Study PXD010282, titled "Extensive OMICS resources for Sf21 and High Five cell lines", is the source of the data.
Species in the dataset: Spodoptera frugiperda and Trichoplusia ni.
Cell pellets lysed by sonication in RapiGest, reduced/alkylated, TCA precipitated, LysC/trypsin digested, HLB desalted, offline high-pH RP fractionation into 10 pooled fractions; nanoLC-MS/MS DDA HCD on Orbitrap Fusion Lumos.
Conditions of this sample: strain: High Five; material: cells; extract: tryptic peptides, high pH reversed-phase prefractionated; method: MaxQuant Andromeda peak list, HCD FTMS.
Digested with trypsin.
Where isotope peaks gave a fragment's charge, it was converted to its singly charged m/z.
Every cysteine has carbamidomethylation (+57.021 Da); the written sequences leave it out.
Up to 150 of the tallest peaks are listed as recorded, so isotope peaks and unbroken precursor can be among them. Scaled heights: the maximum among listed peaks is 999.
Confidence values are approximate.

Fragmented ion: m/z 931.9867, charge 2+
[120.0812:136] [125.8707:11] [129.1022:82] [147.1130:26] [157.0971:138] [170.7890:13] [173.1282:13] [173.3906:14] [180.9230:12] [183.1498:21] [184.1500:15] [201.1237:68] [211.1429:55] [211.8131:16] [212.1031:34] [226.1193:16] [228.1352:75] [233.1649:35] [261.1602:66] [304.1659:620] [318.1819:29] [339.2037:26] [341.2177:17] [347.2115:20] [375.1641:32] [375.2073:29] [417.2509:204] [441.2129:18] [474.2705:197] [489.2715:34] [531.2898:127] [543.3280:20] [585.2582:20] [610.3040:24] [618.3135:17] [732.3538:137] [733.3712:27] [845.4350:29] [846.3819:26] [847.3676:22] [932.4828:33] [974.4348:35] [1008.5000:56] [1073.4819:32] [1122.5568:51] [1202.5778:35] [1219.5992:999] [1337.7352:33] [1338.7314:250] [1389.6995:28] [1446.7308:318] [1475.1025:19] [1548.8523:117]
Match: (+43.01)-IFIGGLPNYLNEDQVK
Chance of being right: 90%
Chemical formula: C85H131N21O26
Monoisotopic mass: 1861.9574 Da
Precursor mass error: +0.8 ppm
Explained intensity: 80%
Cleavages seen: 13 of 15
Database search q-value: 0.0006
Order not shown by the fragments: D13-V15
Annotation: 120.0812 -> imm. F; 129.1022 -> a_1; 147.1130 -> y_1; 157.0971 -> b_1; 183.1498 -> internal-LP-CO; 211.1429 -> internal-LP; 212.1031 -> internal-PN; 228.1352 -> internal-LN; 233.1649 -> internal-FI-CO; 261.1602 -> internal-FI; 304.1659 -> b_2; 318.1819 -> internal-FIG; 341.2177 -> internal-IGGL; 375.1641 -> internal-PNY; 417.2509 -> b_3; 474.2705 -> b_4; 489.2715 -> y_4; 531.2898 -> b_5; 610.3040 -> y_10^2+; 618.3135 -> y_5; 732.3538 -> y_6; 845.4350 -> y_7; 1008.5000 -> y_8; 1122.5568 -> y_9; 1202.5778 -> y_10-NH3; 1219.5992 -> y_10; 1389.6995 -> y_12; 1446.7308 -> y_13